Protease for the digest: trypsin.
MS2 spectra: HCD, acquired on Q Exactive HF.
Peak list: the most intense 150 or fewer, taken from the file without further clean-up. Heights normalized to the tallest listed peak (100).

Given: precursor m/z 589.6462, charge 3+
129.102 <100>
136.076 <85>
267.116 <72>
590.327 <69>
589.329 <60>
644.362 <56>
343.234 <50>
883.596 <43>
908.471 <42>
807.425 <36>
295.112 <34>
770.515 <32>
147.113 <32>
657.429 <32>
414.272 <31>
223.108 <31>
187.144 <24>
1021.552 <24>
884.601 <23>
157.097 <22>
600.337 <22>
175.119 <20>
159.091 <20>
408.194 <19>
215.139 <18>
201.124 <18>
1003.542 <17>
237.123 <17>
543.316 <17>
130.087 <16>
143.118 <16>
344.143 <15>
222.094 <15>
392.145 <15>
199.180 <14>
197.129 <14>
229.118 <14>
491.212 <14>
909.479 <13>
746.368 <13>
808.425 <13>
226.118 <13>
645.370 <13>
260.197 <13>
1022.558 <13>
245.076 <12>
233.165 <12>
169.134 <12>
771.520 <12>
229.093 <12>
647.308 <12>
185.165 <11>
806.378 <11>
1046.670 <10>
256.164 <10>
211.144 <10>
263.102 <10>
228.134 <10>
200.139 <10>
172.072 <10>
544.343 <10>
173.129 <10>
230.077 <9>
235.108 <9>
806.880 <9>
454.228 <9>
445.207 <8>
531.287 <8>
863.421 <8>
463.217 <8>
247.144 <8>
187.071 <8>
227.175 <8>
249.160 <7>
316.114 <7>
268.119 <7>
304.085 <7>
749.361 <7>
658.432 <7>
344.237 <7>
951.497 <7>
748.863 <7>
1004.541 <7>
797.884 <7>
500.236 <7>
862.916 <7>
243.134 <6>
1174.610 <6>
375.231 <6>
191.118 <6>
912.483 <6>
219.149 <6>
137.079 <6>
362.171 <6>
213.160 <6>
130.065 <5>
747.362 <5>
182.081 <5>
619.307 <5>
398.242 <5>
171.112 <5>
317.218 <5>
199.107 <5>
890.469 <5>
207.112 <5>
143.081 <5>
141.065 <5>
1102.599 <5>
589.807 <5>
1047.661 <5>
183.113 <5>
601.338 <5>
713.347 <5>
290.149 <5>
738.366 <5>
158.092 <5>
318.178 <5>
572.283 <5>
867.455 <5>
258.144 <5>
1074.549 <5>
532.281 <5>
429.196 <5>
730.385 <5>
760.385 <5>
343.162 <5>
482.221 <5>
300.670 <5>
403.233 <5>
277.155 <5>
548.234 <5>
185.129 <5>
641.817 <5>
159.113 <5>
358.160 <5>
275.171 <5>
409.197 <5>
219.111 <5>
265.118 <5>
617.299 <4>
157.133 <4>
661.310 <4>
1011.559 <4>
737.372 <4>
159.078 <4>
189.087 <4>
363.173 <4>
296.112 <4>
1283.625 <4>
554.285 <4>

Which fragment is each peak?
y1 = 147.113; y3 = 343.234; y4 = 414.272; y5 = 543.316; y6 = 644.362; y7 = 807.425; y8 = 908.471; y9 = 1021.552; b2 = 157.097; b3 = 256.164; b5 = 500.236; b6 = 647.308; b7 = 746.368; y1-NH3 = 130.087; y8-H2O = 890.469; y9-H2O = 1003.542; b5-H2O = 482.221; a2 = 129.102; a6 = 619.307; int(VED) = 344.143; int(DFV) = 362.171; int(EDF) = 392.145; int(VEDF) = 491.212; imm Y = 136.076; imm Y isotope = 137.079; y3 isotope = 344.237; y6 isotope = 645.370; y7 isotope = 808.425; y8 isotope = 909.479; y9-H2O isotope = 1004.541; y9 isotope = 1022.558

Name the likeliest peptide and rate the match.
GVVEDFVLTYTEAPVK
Assignment confidence: 99%

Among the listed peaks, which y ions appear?
y1, y3, y4, y5, y6, y7, y8 and y9.

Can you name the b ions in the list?
b2, b3, b5, b6 and b7.

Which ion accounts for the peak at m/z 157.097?
The peak at m/z 157.097 comes from b2, that is, the first 2 residues (GV), charge 1+.

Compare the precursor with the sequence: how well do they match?
Expected m/z 589.6452; deviation +1.7 ppm.